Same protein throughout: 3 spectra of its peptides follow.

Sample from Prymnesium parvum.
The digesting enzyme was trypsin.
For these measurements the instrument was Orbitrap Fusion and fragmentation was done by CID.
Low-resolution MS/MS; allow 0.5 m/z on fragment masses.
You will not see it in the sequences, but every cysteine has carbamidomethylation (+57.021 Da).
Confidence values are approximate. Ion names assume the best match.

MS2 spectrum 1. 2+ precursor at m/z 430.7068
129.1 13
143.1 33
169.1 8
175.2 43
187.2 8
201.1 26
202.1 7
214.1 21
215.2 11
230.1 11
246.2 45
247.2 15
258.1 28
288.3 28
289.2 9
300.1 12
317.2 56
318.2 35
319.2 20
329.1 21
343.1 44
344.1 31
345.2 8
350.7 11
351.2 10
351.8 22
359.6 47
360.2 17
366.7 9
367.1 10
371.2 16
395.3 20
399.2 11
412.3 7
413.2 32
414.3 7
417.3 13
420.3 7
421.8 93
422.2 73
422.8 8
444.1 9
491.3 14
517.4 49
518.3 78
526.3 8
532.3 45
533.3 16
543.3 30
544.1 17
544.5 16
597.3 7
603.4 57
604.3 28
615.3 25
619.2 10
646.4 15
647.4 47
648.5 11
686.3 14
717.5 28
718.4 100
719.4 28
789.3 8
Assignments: y1 +R = 175.2 | y2 +L = 288.3 | y3 +E = 417.3 | y4 +D = 532.3 | y5 +A = 603.4 | y6++ +E = 366.7 | y7 +G = 789.3 | y7++ = 395.3 | b2 +AG = 129.1 | b3 +E = 258.1 | b4 +A = 329.1 | b7 +DEL = 686.3 | a3 = 230.1 | precursor-H2O++ = 421.8 | y4 13C = 533.3 | y5 13C = 604.3
Best match: AGEADELR
ID confidence: very high
Also possible: none

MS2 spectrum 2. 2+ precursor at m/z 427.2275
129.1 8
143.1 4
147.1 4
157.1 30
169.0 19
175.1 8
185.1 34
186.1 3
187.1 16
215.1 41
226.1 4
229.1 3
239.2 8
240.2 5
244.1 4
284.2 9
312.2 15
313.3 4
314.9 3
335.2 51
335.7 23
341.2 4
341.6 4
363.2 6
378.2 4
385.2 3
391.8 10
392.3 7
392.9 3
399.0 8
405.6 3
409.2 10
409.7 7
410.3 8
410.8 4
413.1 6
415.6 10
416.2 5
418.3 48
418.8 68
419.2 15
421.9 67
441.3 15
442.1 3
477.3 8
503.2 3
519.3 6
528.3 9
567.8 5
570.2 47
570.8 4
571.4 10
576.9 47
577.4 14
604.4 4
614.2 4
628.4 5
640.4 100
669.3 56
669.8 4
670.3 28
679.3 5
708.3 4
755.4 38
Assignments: y1 +R = 175.1 | y2 +H = 312.2 | y3 +E = 441.3 | y4 +E = 570.2 | y5 +V = 669.3 | y5++ = 335.2 | y6++ +L = 391.8 | b2 +AL = 185.1 | b3 +V = 284.2 | b6 +EEH = 679.3 | a2 = 157.1 | precursor-H2O++ = 418.3 | y3 13C = 442.1
Best match: ALVEEHR
ID confidence: very high
Also possible: none

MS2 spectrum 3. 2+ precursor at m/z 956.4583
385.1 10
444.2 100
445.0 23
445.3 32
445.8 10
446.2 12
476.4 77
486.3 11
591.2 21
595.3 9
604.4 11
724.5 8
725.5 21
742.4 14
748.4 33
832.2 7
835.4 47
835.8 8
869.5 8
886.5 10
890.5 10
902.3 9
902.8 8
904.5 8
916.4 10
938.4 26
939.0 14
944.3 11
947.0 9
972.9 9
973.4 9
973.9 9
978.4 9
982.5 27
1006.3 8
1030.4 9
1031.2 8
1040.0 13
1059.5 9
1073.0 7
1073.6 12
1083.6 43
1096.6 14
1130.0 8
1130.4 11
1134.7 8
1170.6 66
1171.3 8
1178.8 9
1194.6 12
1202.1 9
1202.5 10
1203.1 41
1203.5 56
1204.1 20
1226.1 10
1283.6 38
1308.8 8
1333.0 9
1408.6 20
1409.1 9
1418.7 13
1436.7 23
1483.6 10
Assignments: y4 = 476.4 | y5 +Q = 604.4 | y7 +GS = 748.4 | y8 +S = 835.4 | y9 +F = 982.5 | y10 +T = 1083.6 | y11 +S = 1170.6 | y12 +L = 1283.6 | y16++ = 835.8 | b7 = 742.4 | b13 = 1308.8 | b14 +Q = 1436.7 | b7-H2O = 724.5 | b7-NH3 = 725.5 | b10-H2O = 1059.5 | b12-H2O = 1203.5 | b14-H2O = 1418.7
Best match: NQGESLLSTFSGSQPFGR
ID confidence: very high
Also possible: none

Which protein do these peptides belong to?
Uncharacterized protein (AB1Y20_013583, A0AB34IFI7).